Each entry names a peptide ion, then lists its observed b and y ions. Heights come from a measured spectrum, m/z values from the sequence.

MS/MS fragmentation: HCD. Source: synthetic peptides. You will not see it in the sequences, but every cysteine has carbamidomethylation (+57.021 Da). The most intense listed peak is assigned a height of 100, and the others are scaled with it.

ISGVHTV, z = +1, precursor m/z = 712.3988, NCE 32
(219.134,8) (y2+)
(258.145,11) (b3+)
(356.193,100) (y3+)
(357.213,6) (b4+)
(494.272,93) (b5+)
(512.283,12) (y5+)
(595.320,46) (b6+)
(599.315,16) (y6+)

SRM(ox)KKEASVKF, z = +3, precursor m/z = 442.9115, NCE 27
(166.086,68) (y1+)
(244.140,2) (b2+)
(294.181,17) (y2+)
(324.187,19) (b5++)
(388.708,11) (b6++)
(404.732,5) (y7++)
(424.226,10) (b7++)
(467.742,15) (b8++)
(480.282,5) (y4+)
(517.277,100) (b9++)
(519.271,10) (b4+)
(551.319,10) (y5+)
(581.324,77) (b10++)
(647.366,3) (b5+)
(680.361,13) (y6+)
(776.408,1) (b6+)
(808.456,2) (y7+)
(847.445,4) (b7+)
(934.477,2) (b8+)
(1033.546,6) (b9+)

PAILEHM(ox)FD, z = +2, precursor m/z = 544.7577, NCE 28
(169.097,100) (b2+)
(281.113,18) (y2+)
(282.181,43) (b3+)
(331.187,17) (b6++)
(395.265,11) (b4+)
(404.705,64) (b7++)
(428.149,14) (y3+)
(478.239,23) (b8++)
(524.308,18) (b5+)
(565.208,23) (y4+)
(661.367,20) (b6+)
(694.250,16) (y5+)
(807.334,39) (y6+)
(920.418,47) (y7+)
(991.455,23) (y8+)

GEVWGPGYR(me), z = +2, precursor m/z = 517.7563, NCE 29
(187.071,38) (b2+)
(189.135,3) (y1+)
(253.640,5) (y4++)
(286.140,15) (b3+)
(375.190,6) (y6++)
(409.219,1) (y3+)
(424.724,2) (y7++)
(472.219,8) (b4+)
(489.246,2) (y8++)
(506.272,39) (y4+)
(529.241,5) (b5+)
(563.294,100) (y5+)
(749.373,87) (y6+)
(848.441,14) (y7+)

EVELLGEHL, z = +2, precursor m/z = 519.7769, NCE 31
(132.102,14) (y1+)
(229.118,23) (b2+)
(269.161,71) (y2+)
(358.161,14) (b3+)
(455.225,100) (y4+)
(568.309,76) (y5+)
(681.393,54) (y6+)
(810.436,62) (y7+)

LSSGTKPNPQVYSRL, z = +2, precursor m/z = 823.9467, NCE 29
(201.123,3) (b2+)
(288.203,1) (y2+)
(345.177,1) (b4+)
(375.235,4) (y3+)
(446.225,7) (b5+)
(537.291,1) (y9++)
(538.298,13) (y4+)
(574.320,9) (b6+)
(601.338,11) (y10++)
(637.367,3) (y5+)
(651.862,2) (y11++)
(671.372,1) (b7+)
(680.373,5) (y12++)
(723.889,17) (y13++)
(758.399,9) (b14++)
(767.405,30) (y14++)
(785.415,5) (b8+)
(862.478,19) (y7+)
(976.521,5) (y8+)
(1073.574,100) (y9+)
(1109.595,3) (b11+)
(1201.669,7) (y10+)
(1302.716,2) (y11+)
(1359.738,2) (y12+)
(1446.770,2) (y13+)

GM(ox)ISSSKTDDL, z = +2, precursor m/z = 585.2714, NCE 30
(132.102,6) (y1+)
(205.064,100) (b2+)
(247.129,6) (y2+)
(318.148,15) (b3+)
(405.180,6) (b4+)
(463.203,1) (y4+)
(519.724,2) (b10++)
(556.761,2) (y10++)
(591.298,8) (y5+)
(678.330,12) (y6+)
(765.362,26) (y7+)
(808.387,2) (b8+)
(852.395,71) (y8+)
(923.414,5) (b9+)
(965.479,47) (y9+)
(1038.441,6) (b10+)